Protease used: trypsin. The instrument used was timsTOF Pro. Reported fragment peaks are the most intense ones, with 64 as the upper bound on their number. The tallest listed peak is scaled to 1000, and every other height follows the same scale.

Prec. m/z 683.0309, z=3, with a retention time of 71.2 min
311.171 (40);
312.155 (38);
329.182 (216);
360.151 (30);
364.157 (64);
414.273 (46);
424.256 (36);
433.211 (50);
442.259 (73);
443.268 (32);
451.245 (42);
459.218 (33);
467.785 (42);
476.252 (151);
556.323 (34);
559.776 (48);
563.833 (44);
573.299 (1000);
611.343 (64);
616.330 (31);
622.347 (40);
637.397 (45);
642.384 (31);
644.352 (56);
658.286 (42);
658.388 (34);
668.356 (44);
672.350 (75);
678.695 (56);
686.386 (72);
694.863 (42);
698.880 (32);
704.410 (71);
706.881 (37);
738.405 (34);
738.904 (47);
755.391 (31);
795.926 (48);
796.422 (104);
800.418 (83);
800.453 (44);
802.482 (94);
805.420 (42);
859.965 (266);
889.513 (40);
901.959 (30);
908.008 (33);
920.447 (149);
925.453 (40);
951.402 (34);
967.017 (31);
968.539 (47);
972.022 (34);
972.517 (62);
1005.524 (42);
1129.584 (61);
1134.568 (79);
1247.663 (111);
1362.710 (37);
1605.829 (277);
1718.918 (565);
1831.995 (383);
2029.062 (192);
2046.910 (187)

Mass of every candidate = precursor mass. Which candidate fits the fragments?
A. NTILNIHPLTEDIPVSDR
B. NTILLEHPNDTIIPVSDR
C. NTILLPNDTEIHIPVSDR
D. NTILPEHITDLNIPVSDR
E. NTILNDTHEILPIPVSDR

D fits best. Per candidate, the matched b and y ions number 10 for A, 11 for B, 10 for C, 16 for D and 10 for E.

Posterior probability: 99%
Ions assigned: b3-H2O = 311.17 | b3-NH3 = 312.16 | b3 = 329.18 | y3-NH3 = 360.15 | a4 = 414.27 | b4-H2O = 424.26 | b4 = 442.26 | b8-NH3++ = 451.25 | y4-NH3 = 459.22 | y4 = 476.25 | y5 = 573.30 | b6 = 668.36 | b12-H2O++ = 672.35 | y6 = 686.39 | y7 = 800.42 | b7 = 805.42 | y15++ = 859.97 | y17++ = 967.02 | y10 = 1129.58 | b10 = 1134.57 | b11 = 1247.66 | y12-NH3 = 1362.71 | y14 = 1605.83 | y15 = 1718.92 | y16 = 1832.00